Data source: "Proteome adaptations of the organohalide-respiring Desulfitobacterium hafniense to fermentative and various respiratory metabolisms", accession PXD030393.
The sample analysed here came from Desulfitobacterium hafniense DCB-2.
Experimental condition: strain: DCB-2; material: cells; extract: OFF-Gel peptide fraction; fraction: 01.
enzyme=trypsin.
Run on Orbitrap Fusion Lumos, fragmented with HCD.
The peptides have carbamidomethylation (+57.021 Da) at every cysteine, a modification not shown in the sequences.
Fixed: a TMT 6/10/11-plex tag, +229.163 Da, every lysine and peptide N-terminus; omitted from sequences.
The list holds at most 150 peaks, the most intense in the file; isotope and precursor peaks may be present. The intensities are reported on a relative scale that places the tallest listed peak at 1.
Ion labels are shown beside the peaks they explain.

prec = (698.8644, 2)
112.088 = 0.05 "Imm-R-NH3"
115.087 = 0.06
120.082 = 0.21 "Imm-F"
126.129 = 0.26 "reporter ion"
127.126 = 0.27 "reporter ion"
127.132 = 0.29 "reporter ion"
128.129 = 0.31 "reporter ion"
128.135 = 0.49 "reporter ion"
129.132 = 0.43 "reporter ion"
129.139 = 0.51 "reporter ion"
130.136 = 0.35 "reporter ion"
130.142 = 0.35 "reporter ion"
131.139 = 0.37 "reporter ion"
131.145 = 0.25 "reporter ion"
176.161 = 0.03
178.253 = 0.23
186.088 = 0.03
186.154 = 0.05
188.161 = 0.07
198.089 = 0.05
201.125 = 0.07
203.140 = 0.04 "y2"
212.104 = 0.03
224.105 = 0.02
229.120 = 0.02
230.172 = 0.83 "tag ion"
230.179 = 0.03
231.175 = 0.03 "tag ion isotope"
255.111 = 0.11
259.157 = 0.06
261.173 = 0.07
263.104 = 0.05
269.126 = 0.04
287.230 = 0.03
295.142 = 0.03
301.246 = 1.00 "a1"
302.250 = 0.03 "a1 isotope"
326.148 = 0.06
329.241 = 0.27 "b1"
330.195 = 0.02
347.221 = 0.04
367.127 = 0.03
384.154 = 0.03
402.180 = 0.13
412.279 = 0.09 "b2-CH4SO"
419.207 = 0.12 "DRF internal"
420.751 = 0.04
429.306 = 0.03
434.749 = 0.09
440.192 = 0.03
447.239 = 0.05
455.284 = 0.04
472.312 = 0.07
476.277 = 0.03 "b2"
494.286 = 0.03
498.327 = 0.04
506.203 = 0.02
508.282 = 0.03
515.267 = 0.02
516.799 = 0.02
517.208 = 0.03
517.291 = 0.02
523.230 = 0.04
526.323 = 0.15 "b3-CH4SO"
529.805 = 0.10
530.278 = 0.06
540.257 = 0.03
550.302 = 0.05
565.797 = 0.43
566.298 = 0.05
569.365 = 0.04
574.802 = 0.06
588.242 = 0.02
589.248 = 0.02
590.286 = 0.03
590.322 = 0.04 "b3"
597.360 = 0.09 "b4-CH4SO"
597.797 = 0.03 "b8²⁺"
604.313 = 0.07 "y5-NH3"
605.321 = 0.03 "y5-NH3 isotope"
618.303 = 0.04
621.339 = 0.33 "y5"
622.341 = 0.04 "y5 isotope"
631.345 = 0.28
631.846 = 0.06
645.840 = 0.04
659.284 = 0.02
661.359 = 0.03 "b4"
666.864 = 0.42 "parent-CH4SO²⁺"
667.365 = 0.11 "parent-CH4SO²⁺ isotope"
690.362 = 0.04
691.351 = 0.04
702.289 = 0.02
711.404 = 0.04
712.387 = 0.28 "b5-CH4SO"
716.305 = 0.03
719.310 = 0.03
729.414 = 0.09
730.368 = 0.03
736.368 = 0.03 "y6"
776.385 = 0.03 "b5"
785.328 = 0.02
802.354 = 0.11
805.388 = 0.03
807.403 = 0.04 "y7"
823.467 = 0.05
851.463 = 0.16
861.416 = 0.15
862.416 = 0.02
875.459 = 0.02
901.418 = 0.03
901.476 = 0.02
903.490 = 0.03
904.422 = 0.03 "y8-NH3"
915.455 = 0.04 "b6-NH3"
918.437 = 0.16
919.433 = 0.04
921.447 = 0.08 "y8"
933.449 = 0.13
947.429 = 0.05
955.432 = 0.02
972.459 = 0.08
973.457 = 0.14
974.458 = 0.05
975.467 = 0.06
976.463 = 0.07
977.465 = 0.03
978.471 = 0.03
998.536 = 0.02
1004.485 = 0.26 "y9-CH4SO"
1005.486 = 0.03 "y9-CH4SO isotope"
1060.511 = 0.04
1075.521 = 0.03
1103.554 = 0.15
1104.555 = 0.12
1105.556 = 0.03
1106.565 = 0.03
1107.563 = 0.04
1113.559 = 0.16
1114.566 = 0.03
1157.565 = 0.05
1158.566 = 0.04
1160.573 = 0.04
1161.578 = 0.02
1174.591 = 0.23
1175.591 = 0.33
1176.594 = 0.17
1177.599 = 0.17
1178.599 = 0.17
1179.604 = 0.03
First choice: VM(+15.99)NADRFDLA
Assignment confidence: 0.99
Modifications: oxidation on M2
Elemental formula: C57[13C]4H98N15[15N]O19S
Calculated monoisotopic mass: 1395.7019 Da
Matched intensity: 55%
Bond coverage: 6 of 9
Organism: Desulfitobacterium hafniense
Neutral mass: 1395.714 Da